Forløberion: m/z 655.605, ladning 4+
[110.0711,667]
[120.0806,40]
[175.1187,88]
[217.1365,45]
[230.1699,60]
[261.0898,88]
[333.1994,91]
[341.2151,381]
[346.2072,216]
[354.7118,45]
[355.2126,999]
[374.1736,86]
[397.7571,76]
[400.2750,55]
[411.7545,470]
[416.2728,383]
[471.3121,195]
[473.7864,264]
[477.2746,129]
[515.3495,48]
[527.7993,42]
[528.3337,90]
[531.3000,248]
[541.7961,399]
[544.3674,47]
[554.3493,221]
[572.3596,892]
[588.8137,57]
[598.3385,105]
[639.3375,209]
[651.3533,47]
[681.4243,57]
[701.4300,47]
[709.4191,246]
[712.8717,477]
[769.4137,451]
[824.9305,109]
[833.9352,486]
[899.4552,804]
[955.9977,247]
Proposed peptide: [TMT6plex]-AVATHLMELFTDDDLWK[TMT6plex]R
Conf.: 0.99
Matched intensity: 92% | Bond coverage: 14 of 17 | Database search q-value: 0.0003 | From protein: Trehalose synthase-like protein (CTHT_0019540, G0S338) | Residues: 915-932 | Species: Chaetomium thermophilum | Neutral mass: 2618.391 Da
Interpreted peaks:
[110.0711,667] <imm. H>
[120.0806,40] <imm. F>
[175.1187,88] <y1>
[217.1365,45] <?>
[230.1699,60] <tag ion>
[261.0898,88] <int(ME)>
[333.1994,91] <?>
[341.2151,381] <?>
[346.2072,216] <b5-H2O++>
[354.7118,45] <?>
[355.2126,999] <b5++>
[374.1736,86] <int(LME)>
[397.7571,76] <?>
[400.2750,55] <b2>
[411.7545,470] <b6++>
[416.2728,383] <y4++>
[471.3121,195] <b3>
[473.7864,264] <y5++>
[477.2746,129] <b7++>
[515.3495,48] <y2-NH3>
[527.7993,42] <?>
[528.3337,90] <?>
[531.3000,248] <y6++>
[541.7961,399] <b8++>
[544.3674,47] <a4>
[554.3493,221] <b4-H2O>
[572.3596,892] <b4>
[588.8137,57] <y7++>
[598.3385,105] <b9++>
[639.3375,209] <y8++>
[651.3533,47] <p-NH3++++>
[681.4243,57] <a5>
[701.4300,47] <y3-NH3>
[709.4191,246] <b5>
[712.8717,477] <y9++>
[769.4137,451] <y10++>
[824.9305,109] <y11-H2O++>
[833.9352,486] <y11++>
[899.4552,804] <y12++>
[955.9977,247] <y13++>

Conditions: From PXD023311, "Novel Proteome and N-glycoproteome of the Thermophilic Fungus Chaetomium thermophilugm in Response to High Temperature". Sampled organism(s): Thermochaetoides thermophila. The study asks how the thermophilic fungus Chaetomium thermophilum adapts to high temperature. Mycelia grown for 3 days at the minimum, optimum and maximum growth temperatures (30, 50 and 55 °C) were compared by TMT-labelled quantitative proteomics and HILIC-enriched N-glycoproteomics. Sample conditions: strain: CGMCC 3.17990; material: mycelium; medium: CCM medium; time: 3 days growth; temperature: 30, 50 and 55 °C mixed in one TMT set; fraction: 13. Proteins were digested with trypsin. Spectra from Q Exactive Plus, fragmentation method HCD.